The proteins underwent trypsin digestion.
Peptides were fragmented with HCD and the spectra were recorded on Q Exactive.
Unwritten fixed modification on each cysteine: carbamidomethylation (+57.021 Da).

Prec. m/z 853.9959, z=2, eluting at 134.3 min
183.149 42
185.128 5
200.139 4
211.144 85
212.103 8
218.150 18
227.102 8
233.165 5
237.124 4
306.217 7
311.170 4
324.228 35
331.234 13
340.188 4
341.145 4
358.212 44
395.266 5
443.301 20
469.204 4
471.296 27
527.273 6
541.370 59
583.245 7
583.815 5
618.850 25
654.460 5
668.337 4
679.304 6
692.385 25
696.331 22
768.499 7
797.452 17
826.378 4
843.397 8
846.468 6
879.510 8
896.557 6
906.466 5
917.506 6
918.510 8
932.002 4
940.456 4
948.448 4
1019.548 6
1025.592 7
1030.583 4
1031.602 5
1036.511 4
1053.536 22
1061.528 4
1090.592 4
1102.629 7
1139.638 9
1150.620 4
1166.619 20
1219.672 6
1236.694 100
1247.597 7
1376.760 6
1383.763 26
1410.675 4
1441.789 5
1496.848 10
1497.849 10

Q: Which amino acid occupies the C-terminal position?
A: Lysine, written K.

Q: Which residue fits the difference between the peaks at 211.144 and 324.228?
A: The residue mass of leucine or isoleucine (L/I) is 113.084, which matches the gap of 113.084.

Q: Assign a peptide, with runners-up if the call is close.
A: {"IPIFPNEQNIPLLAK": "firm, 99%"}

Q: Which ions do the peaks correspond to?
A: 183.149 a2, 185.128 internal LA, 200.139 y2-H2O, 211.144 b2, 212.103 internal PN, 218.150 y2, 306.217 b3-H2O, 324.228 b3, 331.234 y3, 341.145 internal PNE, 358.212 internal PIF, 395.266 internal PLLA, 443.301 a4, 469.204 internal PNEQ, 471.296 b4, 541.370 y5, 583.245 internal PNEQN, 618.850 y11++, 654.460 y6, 692.385 y12++, 696.331 internal PNEQNI, 768.499 y7, 797.452 y14++, 896.557 y8, 1025.592 y9, 1036.511 b9-NH3, 1053.536 b9, 1139.638 y10, 1166.619 b10, 1219.672 y11-NH3, 1236.694 y11, 1376.760 b12, 1383.763 y12, 1496.848 y13, 1497.849 y13 iso1

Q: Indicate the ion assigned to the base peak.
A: m/z 1236.694 is labelled y11, which refers to the last 11 residues (PNEQNIPLLAK), charge 1+.

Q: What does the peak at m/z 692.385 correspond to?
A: The ion y12++ accounts for m/z 692.385: the last 12 residues (FPNEQNIPLLAK), charge 2+.

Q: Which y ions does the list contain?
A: y2, y3, y5, y6, y7, y8, y9, y10, y11, y12, y13 and y14.

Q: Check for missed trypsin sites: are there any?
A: None were missed.